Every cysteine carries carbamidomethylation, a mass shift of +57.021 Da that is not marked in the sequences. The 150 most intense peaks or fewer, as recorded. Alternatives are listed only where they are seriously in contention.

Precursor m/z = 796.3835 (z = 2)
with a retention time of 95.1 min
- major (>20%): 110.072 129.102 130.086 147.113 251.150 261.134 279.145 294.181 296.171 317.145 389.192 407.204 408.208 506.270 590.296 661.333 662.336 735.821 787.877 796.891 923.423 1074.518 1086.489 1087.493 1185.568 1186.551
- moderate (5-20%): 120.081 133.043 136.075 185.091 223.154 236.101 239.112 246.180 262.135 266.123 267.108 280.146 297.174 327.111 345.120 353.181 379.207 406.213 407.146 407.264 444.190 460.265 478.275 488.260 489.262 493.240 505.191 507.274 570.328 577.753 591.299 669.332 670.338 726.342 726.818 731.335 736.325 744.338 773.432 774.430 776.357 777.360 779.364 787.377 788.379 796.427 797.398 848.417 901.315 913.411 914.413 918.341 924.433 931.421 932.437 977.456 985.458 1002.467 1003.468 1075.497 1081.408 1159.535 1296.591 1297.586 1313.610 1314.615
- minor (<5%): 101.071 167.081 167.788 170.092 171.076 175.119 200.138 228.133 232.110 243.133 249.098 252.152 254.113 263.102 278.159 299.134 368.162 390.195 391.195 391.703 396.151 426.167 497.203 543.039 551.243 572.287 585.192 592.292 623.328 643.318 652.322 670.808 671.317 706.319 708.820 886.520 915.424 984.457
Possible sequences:
* (+27.99)-LHQVYFDAPSCVK (confidence 0.85)
Calculated monoisotopic mass: 1590.7501 Da; Precursor error: +1.5 ppm; Cleavages seen: 11 of 12; From protein: Synaptophysin (Syp, Q62277); Residues: 77-89; Measured neutral mass: 1590.752 Da
Peak assignments:
b3: 407.204
b2: 279.145
y5: 590.296
imm. H: 110.072
y6: 661.333
b4: 506.270
y9: 1086.489
y9 isotope: 1087.493
b3-H2O: 389.192
y1: 147.113
a2: 251.150
b2-H2O: 261.134
b3 isotope: 408.208
y1-NH3: 130.086
y10: 1185.568
p-NH3(2+): 787.877
y6 isotope: 662.336
b10: 1186.551
y8: 923.423
y1-H2O: 129.102
y5 isotope: 591.299
b4-H2O: 488.260
b5: 669.332
imm. F: 120.081
y8 isotope: 924.433
b4 isotope: 507.274
y3: 406.213
imm. Y: 136.075
y11 isotope: 1314.615
y7: 776.357
b8 isotope: 1003.468
imm. C(cam): 133.043
a3: 379.207
y11: 1313.610
b8: 1002.467
y11-NH3: 1296.591
b7: 931.421
b2 isotope: 280.146
p-NH3(2+) isotope: 788.379
int. PSC: 345.120
int. PSC-H2O: 327.111
b5 isotope: 670.338
y4: 493.240
y7 isotope: 777.360
b7-NH3: 914.413
p-H2O(2+): 787.377
y2: 246.180
int. PSCV: 444.190
a4: 478.275
b7-H2O: 913.411
int. HQ: 266.123
b4-H2O isotope: 489.262
b2-H2O isotope: 262.135
y11-NH3 isotope: 1297.586
int. PS: 185.091
imm. Q: 101.071
int. QV: 228.133
int. QVY: 391.195
b3-H2O isotope: 390.195
b7-NH3 isotope: 915.424
int. YFD: 426.167
y5-H2O: 572.287
int. QV-CO: 200.138
int. YFDA: 497.203
b8-H2O: 984.457
int. FD: 263.102
y6-H2O: 643.318
a2 isotope: 252.152
int. PS-H2O: 167.081

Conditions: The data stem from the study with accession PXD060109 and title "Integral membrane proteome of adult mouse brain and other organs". The sample was sourced from Mus musculus. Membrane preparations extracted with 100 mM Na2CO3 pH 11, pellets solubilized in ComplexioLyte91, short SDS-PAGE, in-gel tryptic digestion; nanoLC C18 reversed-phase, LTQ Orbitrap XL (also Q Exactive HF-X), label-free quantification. Proteolysis: trypsin.